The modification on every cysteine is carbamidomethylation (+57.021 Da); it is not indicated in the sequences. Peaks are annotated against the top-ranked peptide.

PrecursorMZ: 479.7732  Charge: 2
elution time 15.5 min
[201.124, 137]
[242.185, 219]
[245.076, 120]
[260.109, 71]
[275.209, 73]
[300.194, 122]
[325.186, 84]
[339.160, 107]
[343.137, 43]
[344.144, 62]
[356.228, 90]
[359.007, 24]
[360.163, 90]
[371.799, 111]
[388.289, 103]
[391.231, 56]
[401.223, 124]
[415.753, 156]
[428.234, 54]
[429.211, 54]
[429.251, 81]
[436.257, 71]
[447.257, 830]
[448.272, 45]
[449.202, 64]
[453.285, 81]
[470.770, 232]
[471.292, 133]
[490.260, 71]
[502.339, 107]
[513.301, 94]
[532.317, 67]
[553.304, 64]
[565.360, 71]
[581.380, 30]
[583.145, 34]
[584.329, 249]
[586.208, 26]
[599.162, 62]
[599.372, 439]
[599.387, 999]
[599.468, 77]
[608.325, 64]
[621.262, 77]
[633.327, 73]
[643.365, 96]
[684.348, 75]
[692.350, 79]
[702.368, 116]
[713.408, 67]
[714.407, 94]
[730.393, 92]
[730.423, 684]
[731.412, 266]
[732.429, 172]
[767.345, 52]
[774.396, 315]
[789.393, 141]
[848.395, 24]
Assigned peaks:
599.387: y5
730.423: y6
470.770: p-H2O(2+)
201.124: a2
300.194: y5(2+)
502.339: y4
388.289: y3
356.228: internal NIK
360.163: b3
325.186: internal PNI
453.285: internal PNIK
684.348: b6
275.209: y2
713.408: y6-NH3
Shortlist:
- EVMPNIKK (confidence 99%)
Calculated monoisotopic mass: 957.5317 Da
Matched intensity: 35%
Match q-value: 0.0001
Residues the ladder does not order: E1-V2

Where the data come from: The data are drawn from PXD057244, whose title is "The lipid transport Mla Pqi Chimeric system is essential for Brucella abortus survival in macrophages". Organism of origin: Brucella abortus. Recorded for this sample: material: cell lysate; extract: Strep-tag affinity pull-down of MpcA (MagStrep XT beads). Digestion enzyme: trypsin. The measurements were made on timsTOF Pro.